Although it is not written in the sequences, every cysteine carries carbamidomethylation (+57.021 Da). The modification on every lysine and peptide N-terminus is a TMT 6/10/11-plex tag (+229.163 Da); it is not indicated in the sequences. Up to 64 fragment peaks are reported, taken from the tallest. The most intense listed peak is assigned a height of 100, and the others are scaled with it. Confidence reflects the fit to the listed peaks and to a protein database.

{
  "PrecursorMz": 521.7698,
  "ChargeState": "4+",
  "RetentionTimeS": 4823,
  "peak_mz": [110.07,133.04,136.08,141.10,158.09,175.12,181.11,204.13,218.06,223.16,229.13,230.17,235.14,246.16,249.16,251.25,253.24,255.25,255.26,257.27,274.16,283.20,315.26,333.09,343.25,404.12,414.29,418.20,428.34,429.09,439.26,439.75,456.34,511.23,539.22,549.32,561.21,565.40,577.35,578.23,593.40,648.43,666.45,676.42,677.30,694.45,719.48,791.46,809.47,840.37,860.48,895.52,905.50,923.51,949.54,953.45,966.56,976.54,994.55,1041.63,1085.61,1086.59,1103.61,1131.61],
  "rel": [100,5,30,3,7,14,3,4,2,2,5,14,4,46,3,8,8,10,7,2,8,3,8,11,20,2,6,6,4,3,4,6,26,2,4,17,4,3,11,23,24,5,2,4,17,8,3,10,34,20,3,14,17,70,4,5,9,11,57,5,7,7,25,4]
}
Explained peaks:
m/z 110.07: imm(H)
m/z 923.51: b6
m/z 994.55: b7
m/z 246.16: y2
m/z 809.47: b5
m/z 136.08: imm(Y)
m/z 456.34: b2
m/z 1103.61: a8
m/z 593.40: b3
m/z 578.23: y5
m/z 343.25: b1
m/z 840.37: y7
m/z 905.50: b6-H2O
m/z 677.30: y6
m/z 895.52: a6
m/z 175.12: y1
m/z 230.17: tag ion
m/z 333.09: int(CGD)
m/z 976.54: b7-H2O
m/z 791.46: b5-H2O
m/z 966.56: a7
m/z 694.45: b4
m/z 315.26: a1
m/z 158.09: y1-NH3
m/z 418.20: y4
m/z 229.13: y2-NH3
m/z 133.04: imm(C(cam))
m/z 953.45: y8
m/z 1131.61: b8
m/z 561.21: y5-NH3
m/z 428.34: a2
m/z 565.40: a3
m/z 666.45: a4
m/z 218.06: int(CG)
m/z 404.12: int(CGDA)
First choice: LIHTDNAHIYVCGDAR
Conf.: near certain
Mods: only the fixed ones
Intensity explained: 81%
Bonds covered: 14 of 15
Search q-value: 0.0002
Species: Cyprinodon variegatus

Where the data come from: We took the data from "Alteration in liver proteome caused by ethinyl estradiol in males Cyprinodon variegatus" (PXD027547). Sampled organism(s): Cyprinodon variegatus. The study asks how the synthetic estrogen ethinyl estradiol changes the liver proteome of adult male sheepshead minnow. Fish were exposed to 100 ng/L ethinyl estradiol or a DMSO solvent control for 7 days. Five pools per treatment, each of three fish, were labelled in one TMT10-plex set and split into 8 fractions. Recorded for this sample: run type: fraction series; material: liver; sex: male; TMT mix: 5 ethinyl estradiol 100 ng/L pools and 5 solvent control (DMSO) pools; time: 7 days exposure. Protease: trypsin. Instrument: LTQ Orbitrap Elite.